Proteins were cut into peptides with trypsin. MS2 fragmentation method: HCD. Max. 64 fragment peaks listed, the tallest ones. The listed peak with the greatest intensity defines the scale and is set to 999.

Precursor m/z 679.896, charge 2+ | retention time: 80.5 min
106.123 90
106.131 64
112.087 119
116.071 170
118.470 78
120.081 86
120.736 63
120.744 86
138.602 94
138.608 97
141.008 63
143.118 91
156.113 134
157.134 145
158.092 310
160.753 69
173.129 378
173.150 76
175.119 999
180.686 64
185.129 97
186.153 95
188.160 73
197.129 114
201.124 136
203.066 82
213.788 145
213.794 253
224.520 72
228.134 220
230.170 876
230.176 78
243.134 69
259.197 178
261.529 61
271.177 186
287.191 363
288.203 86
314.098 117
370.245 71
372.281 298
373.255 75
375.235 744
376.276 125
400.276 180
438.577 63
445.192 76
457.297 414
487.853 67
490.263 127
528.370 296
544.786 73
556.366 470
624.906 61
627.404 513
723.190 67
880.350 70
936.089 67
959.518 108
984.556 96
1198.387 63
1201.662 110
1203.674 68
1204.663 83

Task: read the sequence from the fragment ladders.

The precursor ion (m/z 679.896, charge 2+) has a neutral mass of 1357.777 Da.

y ions in order from the C-terminus, measured from water plus a proton (19.018):
y1 175.119: +156.101 = R
y2 288.203: +113.084 = L/I
y3 375.235: +87.032 = S
y4 490.263: +115.028 = D
y ion 959.518: +469.255 = a gap, left open
Beyond the last y ion, up to the whole peptide (MH+): 399.27 = a gap that may be A + V, or G + L/I, after taking off the terminal +229.16 (this step gives no order)

Here is the b series, read from the N-terminus and starting from a proton (1.007):
b1 287.191: +286.184 = G with the terminal +229.16
b2 400.276: +113.085 = L/I
b3 457.297: +57.021 = G
b4 556.366: +99.069 = V
b5 627.404: +71.038 = A
b ion 984.556: +357.152 = a gap, left open
Spacing between the final b ion and MH+ minus water: 356.22 = a gap, left open

Joining the ladders at b 627.404 and y 490.263: 242.12 = a gap that may be E + L/I (this step gives no order)

From these steps alone: (+229.16)-GLGVA[242.12 Da]DSLR. L = Leu or Ile.

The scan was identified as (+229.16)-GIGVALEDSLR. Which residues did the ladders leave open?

Gap 242.12 -> LE (242.127)
Peptide mass: 1357.777 Da (calculated).

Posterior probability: 0.99
Marked peaks: 112.087 [immonium R-NH3] | 157.134 [int AL-CO] | 158.092 [y1-NH3] | 173.129 [int SL-CO] | 175.119 [y1] | 185.129 [int AL] | 201.124 [int SL] | 203.066 [int DS] | 228.134 [int GVA] | 230.170 [intact tag] | 243.134 [int LE] | 259.197 [a1] | 271.177 [y2-NH3] | 287.191 [b1] | 288.203 [y2] | 372.281 [a2] | 375.235 [y3] | 400.276 [b2] | 445.192 [int LEDS] | 457.297 [b3] | 490.263 [y4] | 528.370 [a4] | 556.366 [b4] | 627.404 [b5] | 959.518 [y9] | 984.556 [b8]